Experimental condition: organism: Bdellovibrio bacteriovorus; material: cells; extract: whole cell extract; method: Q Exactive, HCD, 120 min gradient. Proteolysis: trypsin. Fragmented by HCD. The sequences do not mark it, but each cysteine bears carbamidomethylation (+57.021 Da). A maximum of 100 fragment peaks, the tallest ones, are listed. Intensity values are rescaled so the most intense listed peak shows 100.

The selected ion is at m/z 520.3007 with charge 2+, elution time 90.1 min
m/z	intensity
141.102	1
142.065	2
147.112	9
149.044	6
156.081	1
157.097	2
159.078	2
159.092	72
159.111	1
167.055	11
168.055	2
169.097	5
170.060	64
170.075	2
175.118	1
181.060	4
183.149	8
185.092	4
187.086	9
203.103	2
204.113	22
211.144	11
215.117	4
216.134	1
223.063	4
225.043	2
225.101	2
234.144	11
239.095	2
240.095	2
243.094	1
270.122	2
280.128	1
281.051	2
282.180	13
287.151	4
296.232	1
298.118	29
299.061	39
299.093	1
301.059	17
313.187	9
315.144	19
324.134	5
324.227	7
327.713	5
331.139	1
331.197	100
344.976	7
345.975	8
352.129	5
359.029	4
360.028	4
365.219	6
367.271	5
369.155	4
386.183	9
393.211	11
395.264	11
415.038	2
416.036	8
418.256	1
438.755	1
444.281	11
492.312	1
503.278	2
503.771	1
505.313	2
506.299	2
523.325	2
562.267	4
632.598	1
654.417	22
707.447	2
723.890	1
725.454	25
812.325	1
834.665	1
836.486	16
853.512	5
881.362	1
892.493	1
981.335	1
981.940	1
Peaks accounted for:
147.112,y1
234.144,y2
331.197,y3
444.281,y4
654.417,y6
327.713,y6(2+)
725.454,y7
853.512,y8
315.144,b2
386.183,b3
216.134,y2-H2O
313.187,y3-H2O
707.447,y7-H2O
836.486,y8-NH3
418.256,y8-H2O(2+)
298.118,b2-NH3
369.155,b3-NH3
287.151,a2
141.102,AP-CO internal
157.097,PS-CO internal
169.097,AP internal
183.149,PI-CO internal
185.092,PS internal
211.144,PI internal
282.180,API internal
324.227,PII internal
395.264,APII internal
159.092,immonium W
Peptide matches: {"WQAPIIPSK": 0.99}
Mods: none | Calculated monoisotopic mass: 1038.5862 Da | Explained intensity: 58% | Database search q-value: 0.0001 | From protein: Cupin type-2 domain-containing protein (B9G79_14160, A0A1Z3NB27) | Order taken from the database: P4-I5